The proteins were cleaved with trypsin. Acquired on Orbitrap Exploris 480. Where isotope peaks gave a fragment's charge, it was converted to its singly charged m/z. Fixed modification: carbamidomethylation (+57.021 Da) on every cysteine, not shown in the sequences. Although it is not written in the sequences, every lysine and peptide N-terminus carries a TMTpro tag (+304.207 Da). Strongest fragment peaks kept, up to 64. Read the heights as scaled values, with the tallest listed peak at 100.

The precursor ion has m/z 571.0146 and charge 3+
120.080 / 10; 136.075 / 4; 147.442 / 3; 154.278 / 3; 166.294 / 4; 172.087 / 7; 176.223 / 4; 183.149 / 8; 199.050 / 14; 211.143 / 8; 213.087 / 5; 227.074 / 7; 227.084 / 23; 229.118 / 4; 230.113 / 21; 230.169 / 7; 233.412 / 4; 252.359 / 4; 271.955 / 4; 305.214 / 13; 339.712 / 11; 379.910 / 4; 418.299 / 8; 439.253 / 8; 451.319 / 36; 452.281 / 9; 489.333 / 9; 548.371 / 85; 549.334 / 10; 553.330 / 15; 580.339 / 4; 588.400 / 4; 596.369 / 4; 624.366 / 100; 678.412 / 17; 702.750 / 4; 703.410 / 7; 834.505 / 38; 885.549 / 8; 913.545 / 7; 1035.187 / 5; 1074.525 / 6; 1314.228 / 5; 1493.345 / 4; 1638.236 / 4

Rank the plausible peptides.
FTAPLLDTPK (prob. 98%)

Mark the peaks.
b3 = 624.366; y2 = 548.371; b5 = 834.505; y1 = 451.319; b2 = 553.330; intact tag = 305.214; immonium F = 120.080; b1 = 452.281; int(PLLD) = 439.253; int(PL) = 211.143; int(PL-CO) = 183.149; b4-H2O = 703.410; int(LD) = 229.118; a3 = 596.369

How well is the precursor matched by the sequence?
Calculated m/z: 571.0144; error: +0.4 ppm.

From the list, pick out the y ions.
y1 and y2.